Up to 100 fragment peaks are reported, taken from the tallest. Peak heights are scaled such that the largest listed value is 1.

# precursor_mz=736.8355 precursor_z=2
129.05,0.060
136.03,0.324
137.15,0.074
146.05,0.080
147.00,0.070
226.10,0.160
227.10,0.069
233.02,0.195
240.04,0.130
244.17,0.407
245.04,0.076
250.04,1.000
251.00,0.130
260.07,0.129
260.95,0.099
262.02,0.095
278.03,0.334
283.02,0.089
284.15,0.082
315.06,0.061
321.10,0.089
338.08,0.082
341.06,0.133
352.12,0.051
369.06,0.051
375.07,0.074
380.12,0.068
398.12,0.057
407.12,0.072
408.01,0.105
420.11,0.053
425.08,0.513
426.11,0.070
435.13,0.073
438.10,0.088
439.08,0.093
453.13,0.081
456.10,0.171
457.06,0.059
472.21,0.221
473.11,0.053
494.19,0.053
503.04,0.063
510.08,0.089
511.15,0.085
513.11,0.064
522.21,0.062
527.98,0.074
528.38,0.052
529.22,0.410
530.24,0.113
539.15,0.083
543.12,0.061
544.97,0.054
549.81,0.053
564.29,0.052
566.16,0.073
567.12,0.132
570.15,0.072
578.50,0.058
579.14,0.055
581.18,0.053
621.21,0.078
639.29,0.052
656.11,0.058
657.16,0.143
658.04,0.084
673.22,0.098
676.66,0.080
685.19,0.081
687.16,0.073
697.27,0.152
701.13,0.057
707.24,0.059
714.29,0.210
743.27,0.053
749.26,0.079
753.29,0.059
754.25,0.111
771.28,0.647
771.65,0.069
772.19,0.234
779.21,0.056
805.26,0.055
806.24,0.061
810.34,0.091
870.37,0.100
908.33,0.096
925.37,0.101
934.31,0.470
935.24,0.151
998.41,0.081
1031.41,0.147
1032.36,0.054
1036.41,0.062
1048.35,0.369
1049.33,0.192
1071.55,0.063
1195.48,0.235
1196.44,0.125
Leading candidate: NYFNYGGQGPMPK (confidence 99%)
PTMs: none; Molecular formula: C67H93N17O19S; Cleavages seen: 11 of 12; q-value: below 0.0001; Protein match: Aminotransferase, class V (Tery_0185, Q119Z8); Protein's organism: Trichodesmium erythraeum; Neutral mass: 1471.656 Da; Residues whose order the peaks leave open: N1-Y2
Annotated peaks:
147.00: y1
244.17: y2
375.07: y3
472.21: y4
529.22: y5
657.16: y6
714.29: y7
771.28: y8
934.31: y9
1048.35: y10
1195.48: y11
278.03: b2
425.08: b3
539.15: b4
129.05: y1-H2O
226.10: y2-H2O
639.29: y6-H2O
697.27: y7-NH3
753.29: y8-H2O
754.25: y8-NH3
1031.41: y10-NH3
260.07: b2-H2O
407.12: b3-H2O
408.01: b3-NH3
522.21: b4-NH3
685.19: b5-NH3
250.04: a2
136.03: immonium Y
426.11: b3 iso1
473.11: y4 iso1
530.24: y5 iso1
935.24: y9 iso1
1032.36: y10-NH3 iso1
1049.33: y10 iso1
1196.44: y11 iso1

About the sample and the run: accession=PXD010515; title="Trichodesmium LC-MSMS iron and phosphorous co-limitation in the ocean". Organism of origin: Trichodesmium erythraeum IMS101. Experimental condition: strain: IMS101. Enzyme used for proteolysis: trypsin. The experiment used Orbitrap Fusion as its mass spectrometer. The fragment scans are low resolution (about ±0.5 m/z).